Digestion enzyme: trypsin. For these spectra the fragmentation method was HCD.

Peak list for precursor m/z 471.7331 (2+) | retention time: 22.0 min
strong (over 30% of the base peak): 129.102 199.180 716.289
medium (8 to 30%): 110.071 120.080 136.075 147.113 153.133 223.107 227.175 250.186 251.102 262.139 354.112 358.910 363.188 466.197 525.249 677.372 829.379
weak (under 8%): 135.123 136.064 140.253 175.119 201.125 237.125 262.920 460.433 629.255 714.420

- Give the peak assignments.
  - y_1, 147.113
- y_2, 262.139
- y_3, 363.188
- y_4, 466.197
- y_5, 629.255
- y_6, 716.289
- y_7, 829.379
- b_2, 227.175
- y_1-H2O, 129.102
- a_2, 199.180
- internal-IS, 201.125
- internal-SY-CO, 223.107
- internal-SY, 251.102
- internal-SYC, 354.112
- immonium Y, 136.075

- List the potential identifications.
  LISYCTDK 0.99

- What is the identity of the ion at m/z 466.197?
  Ion: y_4. m/z: 466.197. Corresponds to the last 4 residues (CTDK), charge 1+.

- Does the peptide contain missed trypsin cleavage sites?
  Missed sites: 0.

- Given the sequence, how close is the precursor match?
  The computed m/z is 471.7337; the error is therefore -1.2 ppm.